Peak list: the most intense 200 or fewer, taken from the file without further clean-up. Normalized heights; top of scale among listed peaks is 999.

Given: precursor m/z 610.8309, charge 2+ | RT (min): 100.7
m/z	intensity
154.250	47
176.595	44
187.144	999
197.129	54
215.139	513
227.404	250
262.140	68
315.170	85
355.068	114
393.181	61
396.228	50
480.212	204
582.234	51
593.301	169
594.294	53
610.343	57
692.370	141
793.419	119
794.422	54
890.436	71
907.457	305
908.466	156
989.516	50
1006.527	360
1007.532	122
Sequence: TLVNTVLSMDK
Match confidence: 0.99
Mods: none | Elemental formula: C52H93N13O18S | Backbone bonds with an ion: 8 of 10 | Protein: PTS system mannose-specific EIIAB component (manL, A0A0H2ZLY8) | Taxon: Streptococcus pneumoniae | Order taken from the database: T1-L2, D10-K11
Assignments: 262.14 y2, 393.18 y3, 480.21 y4, 593.30 y5, 692.37 y6, 793.42 y7, 907.46 y8, 1006.53 y9, 215.14 b2, 890.44 y8-NH3, 197.13 b2-H2O, 187.14 a2, 315.17 VNT internal, 794.42 y7 iso1, 908.47 y8 iso1, 1007.53 y9 iso1

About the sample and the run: The specimen is from Streptococcus pneumoniae D39. The sample: strain: D39; material: cell lysate; medium: C+Y medium; time: exponential phase (OD600 0.2); extract: GFP-Trap pull-down. Proteins were digested with trypsin. Note that the instrument was Orbitrap Exploris 480.